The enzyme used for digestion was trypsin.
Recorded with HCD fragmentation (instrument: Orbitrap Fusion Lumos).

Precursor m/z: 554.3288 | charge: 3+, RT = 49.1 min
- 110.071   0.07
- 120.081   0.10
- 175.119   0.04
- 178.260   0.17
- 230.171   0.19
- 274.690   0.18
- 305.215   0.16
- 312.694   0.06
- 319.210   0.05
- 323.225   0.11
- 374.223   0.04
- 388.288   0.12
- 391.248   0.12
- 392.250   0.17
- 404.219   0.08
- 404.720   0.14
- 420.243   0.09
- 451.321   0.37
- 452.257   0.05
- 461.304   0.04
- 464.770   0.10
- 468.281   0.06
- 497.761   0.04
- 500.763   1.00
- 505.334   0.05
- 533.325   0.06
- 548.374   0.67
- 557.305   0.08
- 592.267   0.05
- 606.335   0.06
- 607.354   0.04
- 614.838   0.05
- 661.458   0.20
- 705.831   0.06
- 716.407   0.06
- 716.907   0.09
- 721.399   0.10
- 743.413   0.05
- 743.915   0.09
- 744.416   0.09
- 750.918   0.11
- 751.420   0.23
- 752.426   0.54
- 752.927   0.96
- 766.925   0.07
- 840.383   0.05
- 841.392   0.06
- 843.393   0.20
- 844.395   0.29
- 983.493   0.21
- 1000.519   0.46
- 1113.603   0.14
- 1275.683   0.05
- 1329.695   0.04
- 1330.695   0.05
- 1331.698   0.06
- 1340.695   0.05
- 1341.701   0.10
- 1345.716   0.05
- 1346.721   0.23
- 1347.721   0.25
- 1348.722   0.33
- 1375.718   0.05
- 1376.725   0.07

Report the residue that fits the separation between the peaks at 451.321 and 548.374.
Subtraction gives 97.053, which matches the residue mass of proline (P) (97.053).

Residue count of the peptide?
Peptide length = 8 residues.

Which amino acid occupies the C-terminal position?
Lysine, K.

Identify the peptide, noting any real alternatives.
(tmtpro)-YRNFDIPK(tmtpro), 0.99

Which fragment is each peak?
451.321 is y1 | 548.374 is y2 | 274.690 is y2 2+ | 661.458 is y3 | 468.281 is b1 | 312.694 is b2 2+ | 1000.519 is b5 | 500.763 is b5 2+ | 1113.603 is b6 | 557.305 is b6 2+ | 607.354 is b2-NH3 | 721.399 is b3-NH3 | 983.493 is b5-NH3 | 120.081 is imm. F | 305.215 is intact tag

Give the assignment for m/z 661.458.
The identity of the m/z 661.458 peak is y3: the last 3 residues (IPK), charge 1+.

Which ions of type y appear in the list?
y1, y2 and y3.